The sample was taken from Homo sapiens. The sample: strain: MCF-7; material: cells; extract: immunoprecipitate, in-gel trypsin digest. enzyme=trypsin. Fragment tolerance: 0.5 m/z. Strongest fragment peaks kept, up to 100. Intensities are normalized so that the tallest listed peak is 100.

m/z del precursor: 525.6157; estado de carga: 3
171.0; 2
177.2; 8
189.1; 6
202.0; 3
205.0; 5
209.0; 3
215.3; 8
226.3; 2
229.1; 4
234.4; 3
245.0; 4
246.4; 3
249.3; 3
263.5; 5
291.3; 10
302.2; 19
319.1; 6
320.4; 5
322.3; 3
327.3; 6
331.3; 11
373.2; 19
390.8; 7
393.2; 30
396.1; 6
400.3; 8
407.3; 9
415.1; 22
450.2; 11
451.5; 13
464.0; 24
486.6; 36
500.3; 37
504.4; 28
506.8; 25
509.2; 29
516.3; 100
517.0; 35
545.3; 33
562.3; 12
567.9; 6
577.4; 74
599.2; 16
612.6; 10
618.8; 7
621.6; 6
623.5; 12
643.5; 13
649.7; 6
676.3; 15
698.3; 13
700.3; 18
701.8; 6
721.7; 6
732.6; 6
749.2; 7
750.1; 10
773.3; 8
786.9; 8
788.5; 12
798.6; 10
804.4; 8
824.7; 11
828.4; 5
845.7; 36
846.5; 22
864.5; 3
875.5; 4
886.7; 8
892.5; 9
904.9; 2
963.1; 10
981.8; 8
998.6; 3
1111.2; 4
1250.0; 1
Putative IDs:
- [Acetyl]-KREELSNVLAAM[Oxidation]R (prob. 0.70)
Measured neutral mass: 1573.825 Da
Interpreted peaks:
171.0  b1
322.3  y2
327.3  b2
393.2  y3 or b6(2+)
450.2  b7(2+)
464.0  y4
577.4  y5
676.3  y6
698.3  b5
773.3  y7-17
998.6  b8